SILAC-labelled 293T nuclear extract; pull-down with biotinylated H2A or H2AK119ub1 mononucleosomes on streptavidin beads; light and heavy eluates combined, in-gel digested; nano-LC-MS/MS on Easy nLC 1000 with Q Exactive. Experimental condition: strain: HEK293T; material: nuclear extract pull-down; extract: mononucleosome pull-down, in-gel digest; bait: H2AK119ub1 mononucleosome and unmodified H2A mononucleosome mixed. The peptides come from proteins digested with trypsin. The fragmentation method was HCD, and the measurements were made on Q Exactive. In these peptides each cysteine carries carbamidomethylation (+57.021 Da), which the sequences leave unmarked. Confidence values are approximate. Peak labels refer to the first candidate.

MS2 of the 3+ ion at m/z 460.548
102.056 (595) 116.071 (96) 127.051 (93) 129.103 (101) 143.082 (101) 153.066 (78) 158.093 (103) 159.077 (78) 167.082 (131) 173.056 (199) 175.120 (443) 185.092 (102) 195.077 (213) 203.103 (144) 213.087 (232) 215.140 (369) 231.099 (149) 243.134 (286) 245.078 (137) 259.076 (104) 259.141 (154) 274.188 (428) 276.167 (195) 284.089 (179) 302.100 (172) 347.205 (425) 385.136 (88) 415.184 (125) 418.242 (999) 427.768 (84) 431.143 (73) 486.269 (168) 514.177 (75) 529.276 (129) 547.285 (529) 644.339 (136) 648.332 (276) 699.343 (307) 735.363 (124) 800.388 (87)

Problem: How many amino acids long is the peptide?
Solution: Its length is 13 residues.

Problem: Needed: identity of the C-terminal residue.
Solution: Arginine, R.

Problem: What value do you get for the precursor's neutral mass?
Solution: 1378.622 Da, obtained as 3 × (m/z − 1.00728).

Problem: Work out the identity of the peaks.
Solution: E immonium 102.056; internal AA 143.082; y1-NH3 158.093; internal GD 173.056; y1 175.120; internal ET-CO 203.103; internal ET-H2O 213.087; a2 215.140; internal ET 231.099; b2 243.134; internal DE 245.078; y2-NH3 259.141; y2 276.167; internal EGD-H2O 284.089; internal EGD 302.100; y3 347.205; b4 415.184; y4 418.242; internal EGDE 431.143; y5-H2O 529.276; y5 547.285; y6 648.332; y7 735.363

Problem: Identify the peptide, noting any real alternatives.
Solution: IEGDETSTEAATR (confident, 99%)

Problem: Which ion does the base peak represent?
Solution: The ion observed at m/z 418.242 is y4. It represents the last 4 residues (AATR), charge 1+.

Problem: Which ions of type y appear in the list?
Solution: y1, y2, y3, y4, y5, y6 and y7.

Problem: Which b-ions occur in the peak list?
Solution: b2 and b4.

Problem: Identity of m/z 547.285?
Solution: m/z 547.285 = y5; the last 5 residues (EAATR), charge 1+.